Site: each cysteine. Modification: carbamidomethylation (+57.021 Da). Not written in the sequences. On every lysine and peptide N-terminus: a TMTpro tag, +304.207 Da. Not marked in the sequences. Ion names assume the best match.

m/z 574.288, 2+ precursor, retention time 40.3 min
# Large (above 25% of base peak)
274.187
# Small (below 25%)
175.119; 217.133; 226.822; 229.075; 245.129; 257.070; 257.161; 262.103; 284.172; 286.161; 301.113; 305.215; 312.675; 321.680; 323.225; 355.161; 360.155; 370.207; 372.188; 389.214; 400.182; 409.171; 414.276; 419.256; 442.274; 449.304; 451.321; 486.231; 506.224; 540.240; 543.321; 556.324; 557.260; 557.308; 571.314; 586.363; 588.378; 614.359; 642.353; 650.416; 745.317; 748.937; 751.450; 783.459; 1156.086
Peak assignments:
- y2, 262.10
- intact tag, 305.22
- b4^2, 370.21
- y3, 409.17
- a1, 414.28
- b1, 442.27
- y4, 506.22
- a2, 543.32
- b2, 571.31
- a3, 614.36
- b3, 642.35
Ranking:
* HEAPFDQ | 0.90
Modifications: only the fixed ones | Monoisotopic mass: 1146.5630 Da | Bond coverage: 5 of 6 | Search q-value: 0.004 | Order taken from the database: D6-Q7

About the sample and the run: Digestion of the proteins employed trypsin. Acquisition was done on Orbitrap Fusion Lumos.